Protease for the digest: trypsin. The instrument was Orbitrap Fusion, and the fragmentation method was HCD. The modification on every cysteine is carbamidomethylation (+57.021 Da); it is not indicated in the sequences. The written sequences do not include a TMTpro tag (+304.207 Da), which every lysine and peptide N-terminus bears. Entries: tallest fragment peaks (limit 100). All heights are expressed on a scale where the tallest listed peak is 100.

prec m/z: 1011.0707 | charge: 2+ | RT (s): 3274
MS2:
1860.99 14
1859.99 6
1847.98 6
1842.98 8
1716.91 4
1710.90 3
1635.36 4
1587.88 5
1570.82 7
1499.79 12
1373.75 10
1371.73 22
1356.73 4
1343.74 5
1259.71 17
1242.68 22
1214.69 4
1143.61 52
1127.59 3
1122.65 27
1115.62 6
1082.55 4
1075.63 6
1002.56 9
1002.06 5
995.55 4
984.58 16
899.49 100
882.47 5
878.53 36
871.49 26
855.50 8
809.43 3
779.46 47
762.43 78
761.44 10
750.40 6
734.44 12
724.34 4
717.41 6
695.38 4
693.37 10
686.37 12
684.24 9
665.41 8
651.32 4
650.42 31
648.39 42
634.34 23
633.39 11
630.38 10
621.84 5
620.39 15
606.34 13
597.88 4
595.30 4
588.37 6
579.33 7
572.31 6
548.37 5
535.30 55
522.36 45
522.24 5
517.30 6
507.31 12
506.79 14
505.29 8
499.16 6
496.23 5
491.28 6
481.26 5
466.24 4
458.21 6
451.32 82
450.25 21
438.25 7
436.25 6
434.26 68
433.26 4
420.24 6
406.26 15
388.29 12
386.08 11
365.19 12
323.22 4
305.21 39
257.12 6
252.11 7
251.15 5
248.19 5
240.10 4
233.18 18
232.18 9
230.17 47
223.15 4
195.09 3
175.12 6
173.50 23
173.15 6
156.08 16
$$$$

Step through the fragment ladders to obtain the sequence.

The precursor at m/z 1011.0707 with charge 2+ has a neutral mass of 2020.127 Da.

y fragments, read from the C-terminus, starting with one water and one proton (19.018):
y1 451.32: +432.30 = K(+304.21)
y2 522.36: +71.04 = A
y3 650.42: +128.06 = Q
y4 779.46: +129.04 = E
y5 878.53: +99.07 = V
y7 1122.65: +244.12 = possibly F + P, or L/I + M
y8 1259.71: +137.06 = H
y9 1373.75: +114.04 = N
y11 1587.88: +214.13 = possibly L/I + T
Delta (MH+ - last y): 433.25 = E with the terminal +304.21

b ladder as read from the N-terminus, with a proton (1.007) as the base:
b1 434.26: +433.25 = E with the terminal +304.21
b2 535.30: +101.04 = T
b3 648.39: +113.09 = L/I
b4 762.43: +114.04 = N
b5 899.49: +137.06 = H
b7 1143.61: +244.12 = possibly F + P, or L/I + M
b8 1242.68: +99.07 = V
b9 1371.73: +129.05 = E
b10 1499.79: +128.06 = Q
b11 1570.82: +71.03 = A
Between the last b ion and the whole peptide (MH+ - H2O): 432.30 = K(+304.21)

Combined: ETLNH<244.12>VEQAK. These steps give only the mass of each gap. L stands for leucine or isoleucine, which have the same mass.

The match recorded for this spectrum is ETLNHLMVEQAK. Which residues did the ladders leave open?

LM accounts for the 244.12 gap (calc. 244.125).
Total: 2020.127 Da calculated, 2020.127 Da from the precursor.

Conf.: almost certain, 99%
Ions assigned:
  451.32 y1
  522.36 y2
  650.42 y3
  779.46 y4
  878.53 y5
  1122.65 y7
  1259.71 y8
  1373.75 y9
  1587.88 y11
  434.26 b1
  535.30 b2
  648.39 b3
  762.43 b4
  899.49 b5
  506.79 b6(2+)
  1143.61 b7
  572.31 b7(2+)
  1242.68 b8
  621.84 b8(2+)
  1371.73 b9
  686.37 b9(2+)
  1499.79 b10
  750.40 b10(2+)
  1570.82 b11
  633.39 y3-NH3
  761.44 y4-H2O
  1356.73 y9-NH3
  517.30 b2-H2O
  630.38 b3-H2O
  882.47 b5-NH3
  995.55 b6-NH3
  406.26 a1
  507.31 a2
  620.39 a3
  734.44 a4
  871.49 a5
  1115.62 a7
  1214.69 a8
  1343.74 a9
  1002.06 parent-H2O(2+)
  1002.56 parent-NH3(2+)
  223.15 int HL-CO
  251.15 int HL
  252.11 int NH
  365.19 int LNH
  466.24 int TLNH
  481.26 int HLMV
  496.23 int NHLM
  305.21 tag ion